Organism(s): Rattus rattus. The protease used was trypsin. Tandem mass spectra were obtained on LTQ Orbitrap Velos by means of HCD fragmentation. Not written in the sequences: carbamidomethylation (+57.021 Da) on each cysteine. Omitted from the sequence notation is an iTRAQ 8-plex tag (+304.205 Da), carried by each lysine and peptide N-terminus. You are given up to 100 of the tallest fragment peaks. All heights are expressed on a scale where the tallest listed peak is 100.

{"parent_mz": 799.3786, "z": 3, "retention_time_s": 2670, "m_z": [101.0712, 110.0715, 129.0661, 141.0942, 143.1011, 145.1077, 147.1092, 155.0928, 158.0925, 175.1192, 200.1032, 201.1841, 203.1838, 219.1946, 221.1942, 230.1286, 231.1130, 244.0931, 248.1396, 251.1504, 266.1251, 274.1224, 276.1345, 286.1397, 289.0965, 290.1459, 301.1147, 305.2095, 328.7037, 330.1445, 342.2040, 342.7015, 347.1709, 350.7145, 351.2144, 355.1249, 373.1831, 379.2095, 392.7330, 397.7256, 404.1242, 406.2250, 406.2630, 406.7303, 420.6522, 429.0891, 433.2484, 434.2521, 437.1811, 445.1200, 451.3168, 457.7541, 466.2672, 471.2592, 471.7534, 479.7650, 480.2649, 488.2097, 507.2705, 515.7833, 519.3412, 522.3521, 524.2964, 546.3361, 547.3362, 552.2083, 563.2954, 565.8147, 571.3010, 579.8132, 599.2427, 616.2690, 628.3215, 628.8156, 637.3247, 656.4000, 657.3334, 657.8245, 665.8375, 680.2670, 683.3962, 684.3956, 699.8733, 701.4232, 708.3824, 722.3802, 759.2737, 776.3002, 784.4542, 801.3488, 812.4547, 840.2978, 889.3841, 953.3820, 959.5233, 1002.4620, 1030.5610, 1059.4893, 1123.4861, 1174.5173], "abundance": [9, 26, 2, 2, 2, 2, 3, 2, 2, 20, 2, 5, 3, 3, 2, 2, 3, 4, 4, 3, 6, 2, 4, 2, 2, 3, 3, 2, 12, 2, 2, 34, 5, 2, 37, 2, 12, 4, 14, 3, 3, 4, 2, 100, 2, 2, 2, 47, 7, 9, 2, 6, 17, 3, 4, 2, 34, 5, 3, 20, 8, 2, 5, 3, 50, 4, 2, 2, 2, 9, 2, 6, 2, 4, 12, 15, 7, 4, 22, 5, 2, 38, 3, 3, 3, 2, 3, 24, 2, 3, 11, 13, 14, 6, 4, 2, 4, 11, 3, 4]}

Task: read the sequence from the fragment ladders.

The precursor appears at m/z 799.3786 with charge 3+; its neutral mass is 2395.114 Da.

From a start of water plus a proton (19.018), the y ions read from the C-terminal end:
y1 175.1192: +156.1014 = R
y2 290.1459: +115.0267 = D
y3 437.1811: +147.0352 = M(+15.99)
y4 552.2083: +115.0272 = D
y5 680.2670: +128.0587 = Q
y6 840.2978: +160.0308 = C(+57.02)
y7 953.3820: +113.0842 = L/I
y9 1123.4861: +170.1041 = a gap (could be A + V, or G + L/I, in either order)
Spacing between the final y ion and MH+: 1272.64 = a gap, left open

With a proton (1.007) as the starting point, the b ladder from the N-terminus reads:
b1 434.2521: +433.2448 = E with the terminal +304.21
b2 547.3362: +113.0841 = L/I
b3 684.3956: +137.0594 = H
b4 812.4547: +128.0591 = Q
b5 959.5233: +147.0686 = F
b6 1030.5610: +71.0377 = A

Between the cleavages of b 1030.5610 and y 1123.4861, by the precursor mass: 243.08 = a gap (could be D + Q, or E + N, or G + W, in either order)

Sequence with mass gaps: ELHQFA(243.08 Da)(170.1041 Da)LCQDM[Oxidation]DR. L stands for leucine or isoleucine, which have the same mass.

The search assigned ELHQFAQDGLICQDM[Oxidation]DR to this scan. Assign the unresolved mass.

QD weighs 243.086, for the gap of 243.08.
GL weighs 170.106, for the gap of 170.1041.
Total: 2395.120 Da calculated, 2395.114 Da from the precursor.

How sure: 99%
Fragment assignments: y(1) = 175.1192 | y(2) = 290.1459 | y(3) = 437.1811 | y(4) = 552.2083 | y(5) = 680.2670 | y(6) = 840.2978 | y(6)²⁺ = 420.6522 | y(7) = 953.3820 | y(9) = 1123.4861 | b(1) = 434.2521 | b(2) = 547.3362 | b(3) = 684.3956 | b(3)²⁺ = 342.7015 | b(4) = 812.4547 | b(4)²⁺ = 406.7303 | b(5) = 959.5233 | b(5)²⁺ = 480.2649 | b(6) = 1030.5610 | b(6)²⁺ = 515.7833 | b(7)²⁺ = 579.8132 | b(8)²⁺ = 637.3247 | b(9)²⁺ = 665.8375 | b(10)²⁺ = 722.3802 | y(1)-NH3 = 158.0925 | y(3)-CH4SO = 373.1831 | y(4)-CH4SO = 488.2097 | y(5)-CH4SO = 616.2690 | y(6)-CH4SO = 776.3002 | y(7)-CH4SO = 889.3841 | y(8)-CH4SO = 1002.4620 | y(9)-CH4SO = 1059.4893 | y(10)-CH4SO = 1174.5173 | b(4)-H2O²⁺ = 397.7256 | b(5)-H2O²⁺ = 471.2592 | b(5)-NH3²⁺ = 471.7534 | b(6)-NH3²⁺ = 507.2705 | b(7)-NH3²⁺ = 571.3010 | b(8)-H2O²⁺ = 628.3215 | b(8)-NH3²⁺ = 628.8156 | a(1) = 406.2630 | a(2) = 519.3412 | a(3) = 656.4000 | a(4) = 784.4542 | AQ internal = 200.1032 | QD internal = 244.0931 | QF-CO internal = 248.1396 | LH internal = 251.1504 | HQ internal = 266.1251 | IC internal = 274.1224 | QF internal = 276.1345 | DGL internal = 286.1397 | CQ internal = 289.0965 | QDG internal = 301.1147 | QFA internal = 347.1709 | LHQ internal = 379.2095 | CQD internal = 404.1242 | Imm-Q = 101.0712 | Imm-H = 110.0715 | intact tag = 305.2095